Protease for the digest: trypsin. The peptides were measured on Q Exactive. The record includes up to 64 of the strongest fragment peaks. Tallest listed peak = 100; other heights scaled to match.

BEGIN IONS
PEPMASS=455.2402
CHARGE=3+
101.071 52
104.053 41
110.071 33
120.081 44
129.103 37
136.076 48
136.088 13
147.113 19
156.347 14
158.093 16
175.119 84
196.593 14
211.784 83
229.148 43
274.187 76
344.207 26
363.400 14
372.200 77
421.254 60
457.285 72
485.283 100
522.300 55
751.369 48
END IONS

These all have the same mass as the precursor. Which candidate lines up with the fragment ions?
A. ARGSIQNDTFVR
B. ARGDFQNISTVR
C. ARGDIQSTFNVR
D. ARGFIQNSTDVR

ARGSIQNDTFVR, choice A.

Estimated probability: 0.99
Labelled peaks: y1 at 175.119 | y2 at 274.187 | y3 at 421.254 | y4 at 522.300 | y6 at 751.369 | b4 at 372.200 | b5 at 485.283 | y1-NH3 at 158.093 | a4 at 344.207 | a5 at 457.285 | Q immonium at 101.071 | F immonium at 120.081